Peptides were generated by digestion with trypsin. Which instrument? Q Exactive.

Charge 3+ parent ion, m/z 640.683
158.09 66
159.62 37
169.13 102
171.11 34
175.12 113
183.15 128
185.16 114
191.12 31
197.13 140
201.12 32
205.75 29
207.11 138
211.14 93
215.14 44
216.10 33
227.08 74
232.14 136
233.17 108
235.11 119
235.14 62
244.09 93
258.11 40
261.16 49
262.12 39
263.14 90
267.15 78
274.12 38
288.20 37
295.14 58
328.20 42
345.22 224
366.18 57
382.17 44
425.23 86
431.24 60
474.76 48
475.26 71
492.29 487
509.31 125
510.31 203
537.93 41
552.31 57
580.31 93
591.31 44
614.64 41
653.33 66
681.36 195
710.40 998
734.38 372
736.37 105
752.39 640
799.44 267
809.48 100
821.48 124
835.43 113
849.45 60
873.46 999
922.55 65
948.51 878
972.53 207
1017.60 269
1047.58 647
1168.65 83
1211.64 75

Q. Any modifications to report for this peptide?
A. Negative.

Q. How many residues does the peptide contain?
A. 17 residues long.

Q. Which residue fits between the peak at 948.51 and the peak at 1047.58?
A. The spacing comes out at 99.07. That corresponds to valine (V), residue mass 99.07.

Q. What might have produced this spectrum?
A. VITEHTAPVVYAFFLGR
Estimated probability: 0.99

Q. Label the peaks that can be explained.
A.
873.46	y7
710.40	y6
948.51	b9
1047.58	b10
752.39	b7
492.29	y4
734.38	b7-18
345.22	y3
972.53	y8
681.36	b6
197.13	internal PV
207.11	internal YA-28
232.14	y2
235.11	internal YA
185.16	a2
175.12	y1
233.17	internal FL-28
169.13	internal PV-28
580.31	b5
263.14	internal VY
425.23	b8^2
1168.65	y10
267.15	internal FF-28
475.26	y4-17
158.09	y1-17
235.14	internal VY-28
849.45	b8
295.14	internal FF
366.18	internal AFF
261.16	internal FL
474.76	b9^2
215.14	internal IT
382.17	internal YAF
328.20	y3-17
171.11	internal LG

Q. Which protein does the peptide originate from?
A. (thale cress) hypothetical protein (AT9943_LOCUS14487, A0A7G2EV87), residues 608 to 624; it is shared, with other genes numbering 5.

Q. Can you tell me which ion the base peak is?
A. m/z 873.46 is labelled y7, which refers to the last 7 residues (YAFFLGR), charge 1+.

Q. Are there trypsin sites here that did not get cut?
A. Zero missed sites.